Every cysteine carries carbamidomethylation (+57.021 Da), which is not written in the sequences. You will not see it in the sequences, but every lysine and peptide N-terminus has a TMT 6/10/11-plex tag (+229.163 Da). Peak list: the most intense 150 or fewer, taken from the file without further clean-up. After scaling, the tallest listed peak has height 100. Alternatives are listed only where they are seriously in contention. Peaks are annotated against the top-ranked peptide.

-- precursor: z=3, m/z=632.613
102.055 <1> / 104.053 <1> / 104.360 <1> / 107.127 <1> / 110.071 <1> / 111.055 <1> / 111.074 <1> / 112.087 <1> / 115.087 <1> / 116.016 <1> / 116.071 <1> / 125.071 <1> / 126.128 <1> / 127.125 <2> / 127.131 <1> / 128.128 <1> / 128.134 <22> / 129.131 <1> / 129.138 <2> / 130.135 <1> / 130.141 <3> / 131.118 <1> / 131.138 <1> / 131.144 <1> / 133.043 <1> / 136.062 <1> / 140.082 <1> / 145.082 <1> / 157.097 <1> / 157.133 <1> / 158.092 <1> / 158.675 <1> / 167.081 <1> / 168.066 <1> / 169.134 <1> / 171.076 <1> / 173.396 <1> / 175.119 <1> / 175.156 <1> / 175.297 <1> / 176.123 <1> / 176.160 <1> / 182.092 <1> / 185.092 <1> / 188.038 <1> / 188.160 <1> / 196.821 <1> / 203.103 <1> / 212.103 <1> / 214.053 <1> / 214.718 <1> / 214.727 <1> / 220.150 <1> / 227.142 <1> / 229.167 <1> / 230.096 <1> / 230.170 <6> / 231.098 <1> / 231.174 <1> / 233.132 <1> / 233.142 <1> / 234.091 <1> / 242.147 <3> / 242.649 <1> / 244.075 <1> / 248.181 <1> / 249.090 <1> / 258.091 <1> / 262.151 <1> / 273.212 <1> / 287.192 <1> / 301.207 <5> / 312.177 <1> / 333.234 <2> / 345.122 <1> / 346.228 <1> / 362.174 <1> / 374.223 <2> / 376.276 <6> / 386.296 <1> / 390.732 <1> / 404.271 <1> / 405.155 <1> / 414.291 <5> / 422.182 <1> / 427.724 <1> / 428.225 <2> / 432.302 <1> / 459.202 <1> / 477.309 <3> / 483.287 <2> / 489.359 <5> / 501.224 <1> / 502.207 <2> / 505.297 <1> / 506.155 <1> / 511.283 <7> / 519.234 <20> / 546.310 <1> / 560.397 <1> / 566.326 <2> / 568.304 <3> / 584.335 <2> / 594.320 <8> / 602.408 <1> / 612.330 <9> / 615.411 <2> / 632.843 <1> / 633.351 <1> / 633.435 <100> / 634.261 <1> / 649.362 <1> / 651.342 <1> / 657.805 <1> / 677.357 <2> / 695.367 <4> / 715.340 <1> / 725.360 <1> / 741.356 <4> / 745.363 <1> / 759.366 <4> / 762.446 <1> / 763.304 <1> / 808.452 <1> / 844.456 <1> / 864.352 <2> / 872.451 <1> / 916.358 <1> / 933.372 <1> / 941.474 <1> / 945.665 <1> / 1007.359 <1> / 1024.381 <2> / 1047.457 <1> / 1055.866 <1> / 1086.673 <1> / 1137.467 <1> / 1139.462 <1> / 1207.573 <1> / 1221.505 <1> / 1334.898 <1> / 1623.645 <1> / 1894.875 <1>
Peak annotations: 102.055 -> immonium E, 104.053 -> immonium M, 110.071 -> immonium H, 111.074 -> immonium H isotope, 112.087 -> immonium R-NH3, 126.128 -> reporter ion, 127.125 -> reporter ion, 127.131 -> reporter ion, 128.128 -> reporter ion, 128.134 -> reporter ion, 129.131 -> reporter ion, 129.138 -> reporter ion, 130.135 -> reporter ion, 130.141 -> reporter ion, 131.138 -> reporter ion, 131.144 -> reporter ion, 133.043 -> immonium C(cam), 158.092 -> y1-NH3, 175.119 -> y1, 176.123 -> y1 isotope, 203.103 -> internal-TE-CO, 230.096 -> internal-PC-CO, 230.170 -> cleaved tag, 231.098 -> internal-TE, 231.174 -> cleaved tag isotope, 249.090 -> internal-TM[Oxidation], 258.091 -> internal-PC, 262.151 -> y2, 287.192 -> b1, 345.122 -> internal-PCS, 346.228 -> a2, 362.174 -> internal-TM[Oxidation]L, 374.223 -> b2, 405.155 -> y3-NH3, 422.182 -> y3, 427.724 -> b6-H2O²⁺, 483.287 -> a3, 501.224 -> y4-H2O, 502.207 -> y4-NH3, 506.155 -> internal-CTED, 511.283 -> b3, 519.234 -> y4, 584.335 -> a4, 594.320 -> b4-H2O, 612.330 -> b4, 634.261 -> y5, 695.367 -> b5-CH4SO, 741.356 -> b5-H2O, 759.366 -> b5, 763.304 -> y6, 808.452 -> b6-CH4SO, 844.456 -> a6, 864.352 -> y7, 872.451 -> b6, 1007.359 -> y8-NH3, 1024.381 -> y8, 1137.467 -> y9
Proposed sequence: GSHTM[Oxidation]LCTEDPCSR
Match confidence: very strong
Modified residues: oxidation on M5; Intensity explained: 43%; Bonds covered: 13 of 13; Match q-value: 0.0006; Protein: Desmoglein-3 (DSG3, P32926); Protein's organism: Homo sapiens; Measured neutral mass: 1894.817 Da; Order taken from the database: none

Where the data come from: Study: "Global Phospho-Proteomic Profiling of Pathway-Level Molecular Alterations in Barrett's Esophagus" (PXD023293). Sample source (organism): Homo sapiens. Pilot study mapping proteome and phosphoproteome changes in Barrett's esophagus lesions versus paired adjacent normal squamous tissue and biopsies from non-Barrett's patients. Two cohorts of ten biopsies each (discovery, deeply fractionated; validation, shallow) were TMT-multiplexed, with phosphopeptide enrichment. The sample: material: esophageal biopsy; multiplexed: Barrett's esophagus, paired adjacent normal and non-Barrett's control biopsies. Enzyme used for proteolysis: trypsin. The instrument used was Q Exactive HF-X. Peaks come from MaxQuant's processed lists, in which most multiply charged fragments are given as 1+.